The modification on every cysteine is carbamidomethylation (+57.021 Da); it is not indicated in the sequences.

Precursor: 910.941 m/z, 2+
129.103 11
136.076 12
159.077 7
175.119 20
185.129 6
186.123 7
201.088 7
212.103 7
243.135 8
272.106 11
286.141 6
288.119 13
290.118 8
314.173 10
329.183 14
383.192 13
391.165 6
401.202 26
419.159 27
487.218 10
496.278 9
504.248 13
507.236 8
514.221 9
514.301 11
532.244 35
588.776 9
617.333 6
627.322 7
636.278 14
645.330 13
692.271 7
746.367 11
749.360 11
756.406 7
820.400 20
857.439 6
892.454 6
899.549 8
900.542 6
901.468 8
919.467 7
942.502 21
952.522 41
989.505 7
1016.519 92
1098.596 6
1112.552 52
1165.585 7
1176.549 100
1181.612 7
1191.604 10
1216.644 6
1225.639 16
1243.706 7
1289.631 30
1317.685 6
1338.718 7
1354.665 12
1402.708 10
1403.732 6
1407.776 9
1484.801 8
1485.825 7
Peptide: MTGELICPVAIEQGM[+15.9949]R (80%); or MSAELICPVAIEQGM[+15.9949]R (10%)
Measured neutral mass: 1819.867 Da
Explained peaks for the first candidate:
159.077  TG internal
175.119  y1
185.129  AI internal
243.135  EL internal
272.106  b3-H2O
288.119  TGE internal
290.118  b3
314.173  AIE internal
391.165  a4
401.202  TGEL internal
419.159  b4
504.248  a5
507.236  y4
532.244  b5
588.776  y10 2+
617.333  a6
627.322  b6-H2O
636.278  y5
645.330  b6
749.360  y6
820.400  y7
919.467  y8
952.522  y9-CH4SO
1016.519  y9
1112.552  y10-CH4SO
1176.549  y10
1225.639  y11-CH4SO
1289.631  y11
1338.718  y12-CH4SO
1402.708  y12

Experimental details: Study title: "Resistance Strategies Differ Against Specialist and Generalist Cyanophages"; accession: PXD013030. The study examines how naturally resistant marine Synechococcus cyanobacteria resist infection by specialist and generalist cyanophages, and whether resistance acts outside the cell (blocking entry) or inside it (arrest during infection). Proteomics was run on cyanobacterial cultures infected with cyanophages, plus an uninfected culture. Sample details: organism: Synechococcus; treatment: cyanophage infection. Cleaved with trypsin. Fragmentation was carried out by HCD, with Q Exactive as the instrument.